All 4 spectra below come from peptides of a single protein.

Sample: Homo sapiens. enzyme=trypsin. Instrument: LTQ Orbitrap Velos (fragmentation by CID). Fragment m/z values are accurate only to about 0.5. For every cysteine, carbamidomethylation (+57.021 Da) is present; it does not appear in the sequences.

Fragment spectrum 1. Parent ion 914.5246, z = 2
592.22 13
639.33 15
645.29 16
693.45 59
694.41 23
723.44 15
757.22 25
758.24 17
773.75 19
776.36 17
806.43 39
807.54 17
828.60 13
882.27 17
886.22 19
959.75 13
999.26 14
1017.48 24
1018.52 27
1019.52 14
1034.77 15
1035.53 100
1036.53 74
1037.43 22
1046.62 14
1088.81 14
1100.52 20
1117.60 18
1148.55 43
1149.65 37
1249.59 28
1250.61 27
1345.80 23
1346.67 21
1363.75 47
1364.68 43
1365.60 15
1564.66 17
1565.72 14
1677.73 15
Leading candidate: TYTVNTLQTLTSQLLK[+4.0251] (confident)
Assignments: 592.22 [y5] | 693.45 [y6] | 694.41 [y6 13C] | 776.36 [b7-NH3] | 806.43 [y7] | 807.54 [y7 13C] | 1017.48 [y9-H2O] | 1018.52 [y9-NH3] | 1019.52 [y9-NH3 13C] | 1035.53 [y9] | 1036.53 [y9 13C] | 1117.60 [b10-H2O] | 1148.55 [y10] | 1149.65 [y10 13C] | 1249.59 [y11] | 1250.61 [y11 13C] | 1345.80 [y12-H2O] | 1346.67 [y12-H2O 13C] | 1363.75 [y12] | 1364.68 [y12 13C] | 1564.66 [b14] | 1565.72 [b14 13C] | 1677.73 [b15]

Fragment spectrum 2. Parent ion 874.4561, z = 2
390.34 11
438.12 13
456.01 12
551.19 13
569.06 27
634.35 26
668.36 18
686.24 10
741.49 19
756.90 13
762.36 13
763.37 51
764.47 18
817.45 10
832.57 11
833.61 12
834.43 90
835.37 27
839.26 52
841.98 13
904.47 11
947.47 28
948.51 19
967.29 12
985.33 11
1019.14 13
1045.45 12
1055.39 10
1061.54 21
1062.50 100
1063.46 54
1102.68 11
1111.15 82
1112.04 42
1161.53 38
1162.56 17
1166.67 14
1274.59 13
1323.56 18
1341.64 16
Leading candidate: EQSELVDLAENIQQK[+4.0251] (confident)
Assignments: 634.35 [y5] | 668.36 [b6-H2O] | 686.24 [b6] | 763.37 [y6] | 764.47 [y6 13C] | 817.45 [y7-NH3] | 834.43 [y7] | 835.37 [y7 13C] | 947.47 [y8] | 948.51 [y8 13C] | 985.33 [b9] | 1062.50 [y9] | 1063.46 [y9 13C] | 1161.53 [y10] | 1162.56 [y10 13C] | 1274.59 [y11] | 1323.56 [b12-H2O] | 1341.64 [b12]

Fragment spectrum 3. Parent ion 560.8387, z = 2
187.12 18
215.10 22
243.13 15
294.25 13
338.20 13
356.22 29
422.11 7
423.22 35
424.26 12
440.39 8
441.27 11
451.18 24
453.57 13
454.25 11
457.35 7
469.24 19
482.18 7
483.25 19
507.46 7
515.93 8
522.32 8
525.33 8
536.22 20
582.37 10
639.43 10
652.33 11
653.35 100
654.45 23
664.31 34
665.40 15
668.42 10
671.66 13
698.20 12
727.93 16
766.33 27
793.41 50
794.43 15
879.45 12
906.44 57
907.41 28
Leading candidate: TLIEQIELR[+6.0201] (confident)
Assignments: 187.12 [a2] | 215.10 [b2] | 294.25 [y2] | 423.22 [y3] | 424.26 [y3 13C] | 457.35 [b4] | 536.22 [y4] | 664.31 [y5] | 665.40 [y5 13C] | 698.20 [b6] | 793.41 [y6] | 794.43 [y6 13C] | 906.44 [y7] | 907.41 [y7 13C]

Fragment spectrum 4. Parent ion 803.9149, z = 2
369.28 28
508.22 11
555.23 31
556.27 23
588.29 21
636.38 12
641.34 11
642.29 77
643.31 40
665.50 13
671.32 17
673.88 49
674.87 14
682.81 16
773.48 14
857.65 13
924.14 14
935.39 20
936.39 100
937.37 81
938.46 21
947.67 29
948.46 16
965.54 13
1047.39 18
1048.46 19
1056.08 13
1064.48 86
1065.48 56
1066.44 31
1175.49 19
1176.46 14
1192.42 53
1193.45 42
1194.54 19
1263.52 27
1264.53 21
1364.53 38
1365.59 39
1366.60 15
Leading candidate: IETAQQFFSWFAK[+4.0251] (confident)
Assignments: 369.28 [y3] | 555.23 [y4] | 642.29 [y5] | 643.31 [y5 13C] | 671.32 [b6] | 682.81 [y11 2+] | 936.39 [y7] | 1047.39 [y8-NH3] | 1064.48 [y8] | 1065.48 [y8 13C] | 1175.49 [y9-NH3] | 1176.46 [y9-NH3 13C] | 1192.42 [y9] | 1193.45 [y9 13C] | 1263.52 [y10] | 1264.53 [y10 13C] | 1364.53 [y11] | 1365.59 [y11 13C]

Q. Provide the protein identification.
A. Conserved oligomeric Golgi complex subunit 3 (COG3, Q96JB2).

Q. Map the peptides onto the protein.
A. IETAQQFFSWFAK (102-114), EQSELVDLAENIQQK (182-196), TYTVNTLQTLTSQLLK (265-280), TLIEQIELR (309-317).

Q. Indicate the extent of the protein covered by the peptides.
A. They account for 53 of the protein's 828 residues (6%).